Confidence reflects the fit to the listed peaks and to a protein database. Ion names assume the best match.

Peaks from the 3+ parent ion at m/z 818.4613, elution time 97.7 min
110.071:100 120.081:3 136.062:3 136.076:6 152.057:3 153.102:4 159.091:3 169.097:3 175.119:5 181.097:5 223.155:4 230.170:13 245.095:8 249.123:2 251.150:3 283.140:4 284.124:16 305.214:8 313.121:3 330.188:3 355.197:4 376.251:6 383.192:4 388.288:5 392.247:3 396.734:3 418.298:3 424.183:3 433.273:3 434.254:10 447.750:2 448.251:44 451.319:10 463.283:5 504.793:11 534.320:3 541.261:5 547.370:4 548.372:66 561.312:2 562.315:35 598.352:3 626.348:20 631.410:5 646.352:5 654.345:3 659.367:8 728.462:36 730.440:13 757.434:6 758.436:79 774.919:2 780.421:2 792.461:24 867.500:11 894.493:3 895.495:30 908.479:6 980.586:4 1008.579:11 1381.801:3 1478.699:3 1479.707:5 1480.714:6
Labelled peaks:
  110.071 imm H
  169.097 internal-PA
  223.155 internal-HI-CO
  245.095 internal-PM(+15.99)
  251.150 internal-HI
  284.124 internal-GEP
  305.214 intact tag
  376.251 b1
  383.192 internal-GEPV
  396.734 y4++
  433.273 b2
  448.251 b6++
  451.319 y1
  504.793 b7++
  534.320 a3
  541.261 internal-PADVTG
  548.372 y2
  562.315 b3
  631.410 y3-CH4SO
  646.352 b10++
  659.367 b4
  728.462 y4-CH4SO
  730.440 a5
  758.436 b5
  774.919 b13++
  792.461 y4
  867.500 a6
  895.495 b6
  980.586 a7
  1008.579 b7
  1381.801 y11-CH4SO
First choice: (+304.21)-AGEPVHIPADVTGLPM(+15.99)PK(+304.21)
Confidence: 99%
Could also be: -
Monoisotopic mass: 2452.3645 Da; Cleavages seen: 12 of 17; Protein match: Titin (TTN, Q8WZ42); Protein positions: 16339-16356; Species: Homo sapiens; Residues the ladder does not order: P8-D10, V11-G13, P15-M16

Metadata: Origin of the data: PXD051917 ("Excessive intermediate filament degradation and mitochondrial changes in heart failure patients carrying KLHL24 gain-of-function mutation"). Sample: Homo sapiens. Proteins were digested with trypsin. Precursors were fragmented using HCD; instrument: Orbitrap Exploris 480.